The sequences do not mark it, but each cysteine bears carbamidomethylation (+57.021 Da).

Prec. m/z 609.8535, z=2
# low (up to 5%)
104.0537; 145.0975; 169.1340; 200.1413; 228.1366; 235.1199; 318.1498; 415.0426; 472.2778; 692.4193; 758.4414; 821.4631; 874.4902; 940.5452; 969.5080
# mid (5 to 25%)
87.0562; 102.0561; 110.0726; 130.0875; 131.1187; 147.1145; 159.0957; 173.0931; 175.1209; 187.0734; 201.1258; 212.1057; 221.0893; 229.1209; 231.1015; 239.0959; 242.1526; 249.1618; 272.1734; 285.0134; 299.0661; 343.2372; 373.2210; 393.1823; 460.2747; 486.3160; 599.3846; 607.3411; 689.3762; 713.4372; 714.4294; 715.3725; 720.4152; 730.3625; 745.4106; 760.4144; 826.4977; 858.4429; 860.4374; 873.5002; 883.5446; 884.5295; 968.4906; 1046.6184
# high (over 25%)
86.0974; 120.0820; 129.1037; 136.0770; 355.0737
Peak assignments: 175.1209 = y(1) +R, 272.1734 = y(2) +P, 373.2210 = y(3) +T, 486.3160 = y(4) +I, 599.3846 = y(5) +I, 713.4372 = y(6) +N, 883.5446 = y(8) +GI, 1046.6184 = y(9) +Y, 173.0931 = b(2) +AT, 393.1823 = b(4) +YG, 318.1498 = b(3)-H2O, 715.3725 = b(7)-H2O, 145.0975 = a(2), 86.0974 = imm L/I, 87.0562 = imm N, 136.0770 = imm Y
Plausible peptides:
1) ATYGINIITPR | 99%
Modifications: none; Molecular formula: C55H91N15O16; Theoretical neutral mass: 1217.6768 Da; Backbone bonds with an ion: 9 of 10; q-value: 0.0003; Source protein: Large subunit GTPase 1 homolog (LSG1, Q9H089); Protein positions: 485-495; Precursor neutral mass: 1217.692 Da; Termini: one end was not made by the enzyme; Residues the ladder does not order: A1-T2

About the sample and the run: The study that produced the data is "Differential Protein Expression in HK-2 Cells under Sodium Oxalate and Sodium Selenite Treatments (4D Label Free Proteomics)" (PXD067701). Origin (species): Homo sapiens. Experimental condition: strain: HK-2; material: cells. Protein digestion was performed with trypsin. Instrument: Q Exactive, HCD.